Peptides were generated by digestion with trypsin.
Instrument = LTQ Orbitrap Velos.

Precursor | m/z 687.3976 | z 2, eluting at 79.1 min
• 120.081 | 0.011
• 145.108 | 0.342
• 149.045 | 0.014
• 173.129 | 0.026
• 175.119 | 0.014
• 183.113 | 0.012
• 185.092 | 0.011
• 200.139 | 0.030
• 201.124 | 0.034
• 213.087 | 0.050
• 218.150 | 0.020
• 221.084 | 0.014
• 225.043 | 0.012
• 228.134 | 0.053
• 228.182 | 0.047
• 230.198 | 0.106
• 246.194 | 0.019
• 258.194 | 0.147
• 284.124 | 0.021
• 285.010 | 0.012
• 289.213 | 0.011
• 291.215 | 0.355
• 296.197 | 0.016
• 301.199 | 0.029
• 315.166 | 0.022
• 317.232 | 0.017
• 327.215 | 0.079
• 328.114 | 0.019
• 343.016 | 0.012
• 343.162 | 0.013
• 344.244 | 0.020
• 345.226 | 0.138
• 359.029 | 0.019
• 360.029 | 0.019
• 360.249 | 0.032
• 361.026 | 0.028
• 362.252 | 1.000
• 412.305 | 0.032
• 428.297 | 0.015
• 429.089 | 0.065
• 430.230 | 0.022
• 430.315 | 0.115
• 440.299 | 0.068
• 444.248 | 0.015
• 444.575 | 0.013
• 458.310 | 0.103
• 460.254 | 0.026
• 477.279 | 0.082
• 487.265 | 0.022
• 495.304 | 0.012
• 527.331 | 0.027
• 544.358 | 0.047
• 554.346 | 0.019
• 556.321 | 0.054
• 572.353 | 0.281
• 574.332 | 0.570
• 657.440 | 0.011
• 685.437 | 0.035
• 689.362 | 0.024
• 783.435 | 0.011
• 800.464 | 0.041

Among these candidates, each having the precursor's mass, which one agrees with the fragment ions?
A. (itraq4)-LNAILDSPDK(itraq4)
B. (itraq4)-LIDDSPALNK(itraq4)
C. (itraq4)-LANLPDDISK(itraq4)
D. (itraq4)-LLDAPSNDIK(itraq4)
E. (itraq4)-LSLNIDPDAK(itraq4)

E
Ion matches (b and y): 2 for A, 2 for B, 2 for C, 2 for D and 11 for E.

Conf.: high
Labelled peaks:
145.108,intact tag
173.129,int(SL-28)
183.113,int(SL-18)
185.092,int(DP-28)
200.139,int(LN-28)
201.124,int(SL)
213.087,int(DP)
228.134,int(LN)
230.198,a1
258.194,b1
284.124,int(PDA)
291.215,y1
315.166,int(SLN)
317.232,a2
327.215,b2-18
328.114,int(DPD)
343.162,int(NID)
344.244,y2-18
345.226,b2
362.252,y2
430.315,a3
440.299,b3-18
458.310,b3
460.254,y3-17
477.279,y3
544.358,a4
554.346,b4-18
556.321,y4-18
572.353,b4
574.332,y4
657.440,a5
685.437,b5
689.362,y5
783.435,b6-17
800.464,b6